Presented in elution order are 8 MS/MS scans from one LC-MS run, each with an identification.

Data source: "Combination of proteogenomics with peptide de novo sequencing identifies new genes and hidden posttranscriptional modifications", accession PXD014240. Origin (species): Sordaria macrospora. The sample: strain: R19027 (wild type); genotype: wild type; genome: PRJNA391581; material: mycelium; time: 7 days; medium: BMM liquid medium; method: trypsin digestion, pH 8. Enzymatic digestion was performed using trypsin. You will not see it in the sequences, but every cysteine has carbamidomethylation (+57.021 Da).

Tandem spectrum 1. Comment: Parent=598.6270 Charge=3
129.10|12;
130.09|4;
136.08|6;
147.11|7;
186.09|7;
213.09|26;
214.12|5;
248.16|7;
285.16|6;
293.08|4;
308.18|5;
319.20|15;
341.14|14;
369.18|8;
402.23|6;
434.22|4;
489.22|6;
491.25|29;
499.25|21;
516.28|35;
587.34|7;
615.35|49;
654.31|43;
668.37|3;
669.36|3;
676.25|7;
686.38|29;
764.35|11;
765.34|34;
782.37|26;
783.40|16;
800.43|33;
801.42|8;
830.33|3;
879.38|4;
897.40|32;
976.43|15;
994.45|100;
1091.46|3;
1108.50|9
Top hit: KSSVNVANPDQYGDATK
Assignment confidence: 0.99
Not ruled out: none close
Mods: none
Labelled peaks: 147.11 y1+ | 248.16 y2+ | 319.20 y3+ | 434.22 y4+ | 491.25 y5+ | 654.31 y6+ | 782.37 y7+ | 897.40 y8+ | 994.45 y9+ | 1108.50 y10+ | 402.23 b4+ | 516.28 b5+ | 615.35 b6+ | 308.18 b6++ | 686.38 b7+ | 800.43 b8+ | 129.10 y1-H2O+ | 130.09 y1-NH3+ | 764.35 y7-H2O+ | 765.34 y7-NH3+ | 879.38 y8-H2O+ | 976.43 y9-H2O+ | 489.22 y9-NH3++ | 1091.46 y10-NH3+ | 285.16 b3-H2O+ | 499.25 b5-NH3+ | 668.37 b7-H2O+ | 669.36 b7-NH3+ | 783.40 b8-NH3+ | 186.09 int. AN | 213.09 int. PD | 214.12 int. VN | 341.14 int. PDQ | 676.25 int. PDQYGD | 136.08 Imm-Y

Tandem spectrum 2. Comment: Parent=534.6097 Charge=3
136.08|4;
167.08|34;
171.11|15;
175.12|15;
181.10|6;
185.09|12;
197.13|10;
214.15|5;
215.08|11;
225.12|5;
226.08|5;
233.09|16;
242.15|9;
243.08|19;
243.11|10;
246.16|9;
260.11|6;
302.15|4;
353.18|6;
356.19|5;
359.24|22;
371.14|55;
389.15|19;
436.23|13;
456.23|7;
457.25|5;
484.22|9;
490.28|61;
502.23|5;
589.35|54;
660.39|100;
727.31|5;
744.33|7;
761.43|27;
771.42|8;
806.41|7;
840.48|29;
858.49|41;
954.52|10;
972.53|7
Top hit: EMQIQNPTAVMIAR
Assignment confidence: 0.99
Not ruled out: none close
Mods: none
Labelled peaks: 175.12 y1+ | 246.16 y2+ | 359.24 y3+ | 490.28 y4+ | 589.35 y5+ | 660.39 y6+ | 761.43 y7+ | 858.49 y8+ | 972.53 y9+ | 389.15 b3+ | 502.23 b4+ | 744.33 b6+ | 840.48 y8-H2O+ | 954.52 y9-H2O+ | 243.08 b2-H2O+ | 371.14 b3-H2O+ | 484.22 b4-H2O+ | 727.31 b6-NH3+ | 233.09 a2+ | 171.11 int. AV | 214.15 int. QI-CO | 242.15 int. QI | 243.11 int. QN | 260.11 int. MQ | 302.15 int. AVM | 356.19 int. IQN

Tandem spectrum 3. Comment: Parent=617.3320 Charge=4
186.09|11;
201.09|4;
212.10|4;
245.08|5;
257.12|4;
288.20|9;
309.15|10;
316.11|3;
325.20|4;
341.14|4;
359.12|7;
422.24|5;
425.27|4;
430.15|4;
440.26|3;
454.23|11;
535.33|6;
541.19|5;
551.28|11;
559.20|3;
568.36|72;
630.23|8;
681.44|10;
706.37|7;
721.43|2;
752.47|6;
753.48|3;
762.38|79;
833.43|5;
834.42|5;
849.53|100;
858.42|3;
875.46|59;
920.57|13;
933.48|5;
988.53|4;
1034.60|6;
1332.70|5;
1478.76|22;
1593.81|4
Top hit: LPQDPPNLLAEDENAPALPARPK
Assignment confidence: 0.99
Not ruled out: none close
Mods: none
Labelled peaks: 568.36 y5+ | 681.44 y6+ | 752.47 y7+ | 849.53 y8+ | 425.27 y8++ | 920.57 y9+ | 1034.60 y10+ | 1478.76 y14+ | 454.23 b4+ | 551.28 b5+ | 762.38 b7+ | 875.46 b8+ | 988.53 b9+ | 858.42 b8-NH3+ | 186.09 int. NA | 201.09 int. AE | 212.10 int. PN | 245.08 int. ED | 309.15 int. PPN | 316.11 int. AED | 325.20 int. PAR | 341.14 int. PQD | 359.12 int. DEN | 422.24 int. PPNL | 430.15 int. DENA

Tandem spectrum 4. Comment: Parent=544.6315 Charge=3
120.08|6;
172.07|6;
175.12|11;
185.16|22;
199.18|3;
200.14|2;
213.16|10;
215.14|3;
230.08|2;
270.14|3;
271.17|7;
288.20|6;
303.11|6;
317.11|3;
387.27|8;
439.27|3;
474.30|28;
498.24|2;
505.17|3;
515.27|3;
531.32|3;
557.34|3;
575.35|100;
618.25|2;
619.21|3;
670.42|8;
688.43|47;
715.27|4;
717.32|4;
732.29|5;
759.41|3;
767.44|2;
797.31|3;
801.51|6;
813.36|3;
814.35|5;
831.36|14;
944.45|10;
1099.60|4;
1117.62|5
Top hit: IVNGMSDNLLTSVIR
Assignment confidence: 0.99
Not ruled out: none close
Mods: none
Labelled peaks: 175.12 y1+ | 288.20 y2+ | 387.27 y3+ | 474.30 y4+ | 575.35 y5+ | 688.43 y6+ | 801.51 y7+ | 1117.62 y10+ | 213.16 b2+ | 515.27 b5+ | 717.32 b7+ | 831.36 b8+ | 944.45 b9+ | 271.17 y2-NH3+ | 557.34 y5-H2O+ | 670.42 y6-H2O+ | 1099.60 y10-H2O+ | 498.24 b5-NH3+ | 813.36 b8-H2O+ | 814.35 b8-NH3+ | 185.16 a2+ | 172.07 int. NG | 215.14 int. LT | 230.08 int. DN | 303.11 int. NGM | 317.11 int. SDN

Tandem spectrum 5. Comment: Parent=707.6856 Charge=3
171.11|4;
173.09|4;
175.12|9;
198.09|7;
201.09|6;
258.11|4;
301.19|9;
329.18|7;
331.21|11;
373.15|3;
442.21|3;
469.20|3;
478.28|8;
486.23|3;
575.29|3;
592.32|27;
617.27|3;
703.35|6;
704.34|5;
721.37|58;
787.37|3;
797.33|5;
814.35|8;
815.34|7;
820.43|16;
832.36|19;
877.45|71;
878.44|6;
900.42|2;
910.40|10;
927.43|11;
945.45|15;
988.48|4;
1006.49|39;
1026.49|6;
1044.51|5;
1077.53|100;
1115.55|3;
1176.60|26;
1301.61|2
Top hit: GTGLMSGNNLVAEGVENFGVR
Assignment confidence: 0.99
Not ruled out: none close
Mods: none
Labelled peaks: 175.12 y1+ | 331.21 y3+ | 478.28 y4+ | 592.32 y5+ | 721.37 y6+ | 820.43 y7+ | 877.45 y8+ | 1006.49 y9+ | 1077.53 y10+ | 1176.60 y11+ | 329.18 b4+ | 832.36 b9+ | 945.45 b10+ | 1044.51 b11+ | 1115.55 b12+ | 1301.61 b14+ | 575.29 y5-NH3+ | 703.35 y6-H2O+ | 704.34 y6-NH3+ | 988.48 y9-H2O+ | 198.09 b3-H2O+ | 442.21 b5-H2O+ | 814.35 b9-H2O+ | 815.34 b9-NH3+ | 927.43 b10-H2O+ | 301.19 a4+ | 171.11 int. GL | 173.09 int. AE-CO | 201.09 int. AE | 258.11 int. AEG | 373.15 int. SGNN

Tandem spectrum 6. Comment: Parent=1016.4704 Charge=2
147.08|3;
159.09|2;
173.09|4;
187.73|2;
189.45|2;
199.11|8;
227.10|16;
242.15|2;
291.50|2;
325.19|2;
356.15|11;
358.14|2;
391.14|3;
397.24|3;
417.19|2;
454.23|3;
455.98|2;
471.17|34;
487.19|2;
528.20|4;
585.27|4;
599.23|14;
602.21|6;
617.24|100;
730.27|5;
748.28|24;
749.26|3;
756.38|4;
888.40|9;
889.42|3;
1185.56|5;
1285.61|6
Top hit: GLATEMGLDPTVVMPEEDGA
Assignment confidence: 0.90
Not ruled out: none close
Mods: none
Labelled peaks: 147.08 y2+ | 391.14 y4+ | 617.24 y6+ | 748.28 y7+ | 242.15 b3+ | 888.40 b9+ | 1185.56 b12+ | 599.23 y6-H2O+ | 730.27 y7-H2O+ | 325.19 b4-H2O+ | 454.23 b5-H2O+ | 585.27 b6-H2O+ | 173.09 int. AT | 199.11 int. PT | 227.10 int. PE | 358.14 int. MPE | 397.24 int. PTVV | 487.19 int. MPEE

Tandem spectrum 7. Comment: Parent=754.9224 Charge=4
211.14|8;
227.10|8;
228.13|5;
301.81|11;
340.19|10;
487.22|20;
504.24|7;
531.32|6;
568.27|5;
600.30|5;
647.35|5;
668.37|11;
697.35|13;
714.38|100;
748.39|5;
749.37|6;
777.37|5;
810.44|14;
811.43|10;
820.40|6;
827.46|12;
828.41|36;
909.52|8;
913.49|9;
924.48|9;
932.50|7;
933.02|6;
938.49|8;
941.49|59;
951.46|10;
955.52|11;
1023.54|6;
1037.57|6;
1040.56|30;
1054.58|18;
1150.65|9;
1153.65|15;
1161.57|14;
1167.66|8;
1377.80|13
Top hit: LVDKEENIVLPEIM(ox)PLLVQIPINNEK
Assignment confidence: 0.90
Not ruled out: none close
Mods: oxidation on M14
Labelled peaks: 504.24 y4+ | 827.46 y7+ | 955.52 y8+ | 1054.58 y9+ | 1167.66 y10+ | 1377.80 y12+ | 932.50 y16++ | 828.41 b7+ | 941.49 b8+ | 1040.56 b9+ | 1153.65 b10+ | 487.22 y4-NH3+ | 600.30 y5-NH3+ | 810.44 y7-NH3+ | 938.49 y8-NH3+ | 1037.57 y9-NH3+ | 1150.65 y10-NH3+ | 1023.54 b9-NH3+ | 811.43 b14-H2O++ | 211.14 int. LP | 227.10 int. PE | 228.13 int. NI | 340.19 int. LPE | 568.27 int. PINNE | 697.35 int. PEIM(ox)PL

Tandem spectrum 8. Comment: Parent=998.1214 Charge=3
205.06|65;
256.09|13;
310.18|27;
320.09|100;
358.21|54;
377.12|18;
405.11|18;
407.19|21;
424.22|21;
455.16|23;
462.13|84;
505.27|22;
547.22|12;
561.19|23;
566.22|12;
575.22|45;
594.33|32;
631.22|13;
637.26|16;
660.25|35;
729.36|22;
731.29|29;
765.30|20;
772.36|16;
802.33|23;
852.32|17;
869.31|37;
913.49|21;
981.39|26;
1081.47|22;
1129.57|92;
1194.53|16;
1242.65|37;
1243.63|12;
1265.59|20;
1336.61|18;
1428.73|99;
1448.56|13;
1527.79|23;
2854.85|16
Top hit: M(ox)GDYFASDAGTFDAVWISEALSHFPNK
Assignment confidence: 0.90
Not ruled out: none close
Mods: oxidation on M1
Labelled peaks: 358.21 y3+ | 505.27 y4+ | 729.36 y6+ | 913.49 y8+ | 1129.57 y10+ | 1242.65 y11+ | 1428.73 y12+ | 1527.79 y13+ | 320.09 b3+ | 256.09 b3-CH4SO+